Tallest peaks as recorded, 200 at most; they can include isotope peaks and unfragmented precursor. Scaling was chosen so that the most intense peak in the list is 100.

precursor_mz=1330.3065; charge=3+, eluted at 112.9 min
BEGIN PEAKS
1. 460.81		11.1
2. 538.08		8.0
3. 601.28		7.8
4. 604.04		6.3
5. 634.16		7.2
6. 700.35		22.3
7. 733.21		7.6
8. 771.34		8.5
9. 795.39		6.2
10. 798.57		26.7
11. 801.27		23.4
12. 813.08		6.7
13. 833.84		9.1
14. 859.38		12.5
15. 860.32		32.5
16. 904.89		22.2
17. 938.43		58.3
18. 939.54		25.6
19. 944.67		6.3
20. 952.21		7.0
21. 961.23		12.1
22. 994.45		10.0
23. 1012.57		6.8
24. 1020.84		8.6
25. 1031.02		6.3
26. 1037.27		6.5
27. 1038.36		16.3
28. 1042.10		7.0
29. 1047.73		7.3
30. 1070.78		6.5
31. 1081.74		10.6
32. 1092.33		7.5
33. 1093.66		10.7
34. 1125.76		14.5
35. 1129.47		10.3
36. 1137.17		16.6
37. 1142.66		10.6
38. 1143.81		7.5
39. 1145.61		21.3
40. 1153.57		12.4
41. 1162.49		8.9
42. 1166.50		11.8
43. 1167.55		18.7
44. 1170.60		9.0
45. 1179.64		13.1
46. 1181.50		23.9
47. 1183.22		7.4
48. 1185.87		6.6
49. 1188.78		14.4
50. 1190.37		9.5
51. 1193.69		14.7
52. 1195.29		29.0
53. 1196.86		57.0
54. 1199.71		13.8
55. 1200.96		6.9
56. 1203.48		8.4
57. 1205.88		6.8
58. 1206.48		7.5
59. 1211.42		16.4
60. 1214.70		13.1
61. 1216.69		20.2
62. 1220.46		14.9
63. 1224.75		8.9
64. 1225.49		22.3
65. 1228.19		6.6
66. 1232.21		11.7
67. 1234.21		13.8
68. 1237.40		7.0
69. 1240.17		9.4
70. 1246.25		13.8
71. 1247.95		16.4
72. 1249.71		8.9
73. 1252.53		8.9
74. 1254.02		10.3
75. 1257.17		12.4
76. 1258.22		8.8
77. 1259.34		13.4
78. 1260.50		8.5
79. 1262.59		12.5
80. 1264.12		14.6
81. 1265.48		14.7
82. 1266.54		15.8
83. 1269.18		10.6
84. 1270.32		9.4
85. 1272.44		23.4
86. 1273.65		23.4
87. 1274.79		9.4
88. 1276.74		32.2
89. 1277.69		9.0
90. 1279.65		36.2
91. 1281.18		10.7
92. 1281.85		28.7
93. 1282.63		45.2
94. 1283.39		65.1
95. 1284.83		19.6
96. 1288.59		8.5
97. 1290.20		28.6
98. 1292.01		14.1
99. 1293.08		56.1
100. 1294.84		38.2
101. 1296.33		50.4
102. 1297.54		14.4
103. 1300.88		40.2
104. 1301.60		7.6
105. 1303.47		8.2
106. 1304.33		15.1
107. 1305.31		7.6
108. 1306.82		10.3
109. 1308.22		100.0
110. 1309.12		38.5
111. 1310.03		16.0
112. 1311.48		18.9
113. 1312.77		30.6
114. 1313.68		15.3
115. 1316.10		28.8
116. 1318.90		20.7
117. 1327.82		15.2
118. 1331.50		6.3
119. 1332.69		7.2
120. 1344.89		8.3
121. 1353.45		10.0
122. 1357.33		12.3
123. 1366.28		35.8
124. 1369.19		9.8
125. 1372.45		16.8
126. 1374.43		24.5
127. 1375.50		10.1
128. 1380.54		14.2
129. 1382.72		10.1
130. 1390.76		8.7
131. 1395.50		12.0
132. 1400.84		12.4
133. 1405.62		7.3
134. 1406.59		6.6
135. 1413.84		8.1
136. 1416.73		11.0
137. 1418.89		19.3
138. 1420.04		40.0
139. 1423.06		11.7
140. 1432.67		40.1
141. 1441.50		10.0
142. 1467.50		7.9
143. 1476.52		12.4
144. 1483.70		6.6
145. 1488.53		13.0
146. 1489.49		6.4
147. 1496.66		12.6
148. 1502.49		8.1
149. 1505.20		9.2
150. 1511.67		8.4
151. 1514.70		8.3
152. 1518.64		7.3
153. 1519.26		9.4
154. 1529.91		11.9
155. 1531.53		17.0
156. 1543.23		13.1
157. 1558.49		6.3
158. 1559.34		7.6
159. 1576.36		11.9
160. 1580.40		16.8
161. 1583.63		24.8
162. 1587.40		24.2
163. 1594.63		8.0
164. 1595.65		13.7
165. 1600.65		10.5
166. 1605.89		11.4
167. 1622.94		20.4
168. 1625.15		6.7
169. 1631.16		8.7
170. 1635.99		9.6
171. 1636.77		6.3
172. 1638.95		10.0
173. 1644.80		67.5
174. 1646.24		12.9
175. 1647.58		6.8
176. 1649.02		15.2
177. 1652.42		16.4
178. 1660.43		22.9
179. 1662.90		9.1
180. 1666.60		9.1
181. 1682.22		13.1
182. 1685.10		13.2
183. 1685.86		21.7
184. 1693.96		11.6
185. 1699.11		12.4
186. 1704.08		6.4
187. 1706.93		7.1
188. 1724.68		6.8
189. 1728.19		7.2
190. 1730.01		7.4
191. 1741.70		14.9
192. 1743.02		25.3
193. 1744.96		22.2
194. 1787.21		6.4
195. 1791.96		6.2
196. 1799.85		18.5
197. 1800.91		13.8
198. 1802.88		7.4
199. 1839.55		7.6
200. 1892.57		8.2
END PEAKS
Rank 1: no confident match
Observed mass: 3987.898 Da

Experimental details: The peptides result from digestion with trypsin. Measured on Orbitrap Fusion (CID). Fragment tolerance: 0.5 m/z.